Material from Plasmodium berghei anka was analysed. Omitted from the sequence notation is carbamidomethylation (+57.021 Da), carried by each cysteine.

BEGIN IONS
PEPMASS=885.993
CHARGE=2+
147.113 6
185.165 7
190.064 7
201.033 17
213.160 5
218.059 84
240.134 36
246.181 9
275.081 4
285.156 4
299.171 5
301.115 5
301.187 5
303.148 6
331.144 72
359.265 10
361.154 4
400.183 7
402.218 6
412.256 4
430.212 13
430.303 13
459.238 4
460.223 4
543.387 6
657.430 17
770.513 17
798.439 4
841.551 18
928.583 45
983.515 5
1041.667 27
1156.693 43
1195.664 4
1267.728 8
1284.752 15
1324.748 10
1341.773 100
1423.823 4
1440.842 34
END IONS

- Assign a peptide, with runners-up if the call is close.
  1) GCIVGQDLSALNLALVK [99%]

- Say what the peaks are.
  147.11 -> y1, 185.17 -> int(IV-CO), 190.06 -> a2, 213.16 -> int(IV), 218.06 -> b2, 246.18 -> y2, 285.16 -> int(VGQ), 299.17 -> int(ALN), 301.12 -> int(GQD), 303.15 -> a3, 331.14 -> b3, 359.27 -> y3, 400.18 -> int(VGQD), 402.22 -> a4, 412.26 -> int(ALNL), 430.21 -> b4, 430.30 -> y4, 543.39 -> y5, 657.43 -> y6, 770.51 -> y7, 841.55 -> y8, 928.58 -> y9, 1041.67 -> y10, 1156.69 -> y11, 1267.73 -> y12-NH3, 1284.75 -> y12, 1324.75 -> y13-NH3, 1341.77 -> y13, 1423.82 -> y14-NH3, 1440.84 -> y14

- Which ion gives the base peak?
  The ion observed at m/z 1341.773 is y13. It represents the last 13 residues (GQDLSALNLALVK), charge 1+.